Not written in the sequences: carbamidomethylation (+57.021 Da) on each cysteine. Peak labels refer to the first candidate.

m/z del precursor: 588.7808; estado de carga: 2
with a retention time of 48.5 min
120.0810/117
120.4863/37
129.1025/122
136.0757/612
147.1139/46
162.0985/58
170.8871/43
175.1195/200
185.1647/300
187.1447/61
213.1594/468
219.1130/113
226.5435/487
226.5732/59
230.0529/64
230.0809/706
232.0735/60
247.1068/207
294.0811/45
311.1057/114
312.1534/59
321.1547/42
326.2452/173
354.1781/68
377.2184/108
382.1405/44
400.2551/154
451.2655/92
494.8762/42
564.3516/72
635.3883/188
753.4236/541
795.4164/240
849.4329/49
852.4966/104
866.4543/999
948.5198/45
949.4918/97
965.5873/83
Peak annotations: 175.1195 is y1 +R, 451.2655 is y3 +LY, 564.3516 is y4 +L, 635.3883 is y5 +A, 795.4164 is y6 +C, 866.4543 is y7 +A, 311.1057 is b2 +YM[Oxidation], 382.1405 is b3 +A, 321.1547 is y2-17, 849.4329 is y7-17, 949.4918 is y8-64, 247.1068 is b2-64, 136.0757 is Y immonium
Top hit: YM[Oxidation]ACALLYR [very high]
Modified residues: oxidation on M2 | Chemical formula: C52H81N13O14S2 | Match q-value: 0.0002 | Observed mass: 1175.547 Da

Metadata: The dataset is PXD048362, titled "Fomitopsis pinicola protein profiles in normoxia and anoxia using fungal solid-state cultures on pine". Sample: Fomitopsis pinicola. Proteins run briefly into SDS-PAGE, excised as a single band, trypsin digested; peptides analysed by LC-MS/MS on an Orbitrap (Q-Exactive HF / Exploris 480). Peptides were produced with trypsin as the protease. The mass spectrometer was Orbitrap Exploris 480.